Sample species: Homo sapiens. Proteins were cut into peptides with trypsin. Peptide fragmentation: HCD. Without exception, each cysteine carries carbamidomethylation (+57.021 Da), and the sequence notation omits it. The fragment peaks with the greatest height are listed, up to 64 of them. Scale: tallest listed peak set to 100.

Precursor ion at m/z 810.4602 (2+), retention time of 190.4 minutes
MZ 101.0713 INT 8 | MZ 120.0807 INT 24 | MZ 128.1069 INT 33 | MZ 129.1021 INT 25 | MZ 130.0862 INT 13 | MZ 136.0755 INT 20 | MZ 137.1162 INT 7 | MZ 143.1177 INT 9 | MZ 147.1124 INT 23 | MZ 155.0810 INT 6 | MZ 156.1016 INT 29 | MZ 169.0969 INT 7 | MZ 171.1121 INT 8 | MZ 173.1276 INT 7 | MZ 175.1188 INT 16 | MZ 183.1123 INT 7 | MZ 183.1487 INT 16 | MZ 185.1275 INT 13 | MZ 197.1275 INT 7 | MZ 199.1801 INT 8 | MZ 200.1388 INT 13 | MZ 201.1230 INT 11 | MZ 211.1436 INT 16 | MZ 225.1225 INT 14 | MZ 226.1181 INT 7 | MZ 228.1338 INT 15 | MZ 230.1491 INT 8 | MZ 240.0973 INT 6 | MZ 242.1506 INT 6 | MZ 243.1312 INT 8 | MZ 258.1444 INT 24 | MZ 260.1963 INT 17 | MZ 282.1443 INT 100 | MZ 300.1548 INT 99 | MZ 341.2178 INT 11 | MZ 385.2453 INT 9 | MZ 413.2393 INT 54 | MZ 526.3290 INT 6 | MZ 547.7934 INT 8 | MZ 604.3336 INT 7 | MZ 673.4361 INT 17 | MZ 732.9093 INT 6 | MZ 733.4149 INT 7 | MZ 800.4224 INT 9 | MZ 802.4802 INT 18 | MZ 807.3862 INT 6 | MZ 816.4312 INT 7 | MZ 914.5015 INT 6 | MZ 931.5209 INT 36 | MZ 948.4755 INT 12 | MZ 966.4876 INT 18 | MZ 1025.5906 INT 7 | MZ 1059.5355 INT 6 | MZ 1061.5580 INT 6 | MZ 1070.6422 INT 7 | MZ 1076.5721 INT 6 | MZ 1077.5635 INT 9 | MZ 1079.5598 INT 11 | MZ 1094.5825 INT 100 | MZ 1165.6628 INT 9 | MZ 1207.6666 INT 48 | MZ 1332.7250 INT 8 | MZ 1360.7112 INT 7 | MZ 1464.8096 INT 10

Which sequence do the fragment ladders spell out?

A neutral mass of 1618.906 Da follows from the precursor at m/z 810.4602 with charge 2+.

y-ion ladder, read starting at the C-terminus, from H2O plus a proton (19.018):
y1 147.1124: +128.0946 = K
y2 260.1963: +113.0839 = L/I
y(n) 673.4361: +413.2398 = an unresolved gap
y(n) 802.4802: +129.0441 = E
y(n) 931.5209: +129.0407 = E
y(n) 1094.5825: +163.0616 = Y
y(n) 1207.6666: +113.0841 = L/I
y(n) 1464.8096: +257.1430 = a gap consistent with E + K, or R + T
The last y ion falls 155.10 short of MH+, which corresponds to L/I with the terminal +42.01

The b-ion series, read from the N-terminus, with a start of 1.007 (one proton):
b1 156.1016: +155.0943 = L/I with the terminal +42.01
b2 243.1312: +87.0296 = S
b3 300.1548: +57.0236 = G
b4 413.2393: +113.0845 = L/I
b5 526.3290: +113.0897 = L/I
b(n) 1360.7112: +834.3822 = an unresolved gap
Mass difference, last b ion to MH+ minus H2O: 241.19 = a gap consistent with K + L/I

Reading, N- to C-terminus: [Acetyl]-LSGLLYEE<gap 413.2398>LK (unresolved stretches are given as masses). Mass does not tell L from I, so L stands for either.

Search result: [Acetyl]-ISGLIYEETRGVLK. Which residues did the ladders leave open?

The gap of 413.2398 is TRGV, calculated 413.239.
Total: 1618.893 Da calculated, 1618.906 Da from the precursor.

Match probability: 99%
Annotation:
m/z 282.1443: b3-18
m/z 1094.5825: y9
m/z 300.1548: b3
m/z 413.2393: b4
m/z 1207.6666: y10
m/z 931.5209: y8
m/z 128.1069: a1
m/z 156.1016: b1
m/z 129.1021: y1-18
m/z 258.1444: int(SGL)
m/z 147.1124: y1
m/z 136.0755: imm(Y)
m/z 802.4802: y7
m/z 673.4361: y6
m/z 260.1963: y2
m/z 225.1225: b2-18
m/z 130.0862: y1-17
m/z 1464.8096: y13
m/z 143.1177: int(GL-28)
m/z 1077.5635: y9-17
m/z 385.2453: a4
m/z 800.4224: b7-18
m/z 171.1121: int(GL)
m/z 243.1312: b2
m/z 547.7934: y9^2
m/z 1360.7112: b12
m/z 604.3336: y10^2
m/z 733.4149: y13^2 13C
m/z 732.9093: y13^2
m/z 914.5015: y8-17
m/z 526.3290: b5
m/z 1076.5721: y9-18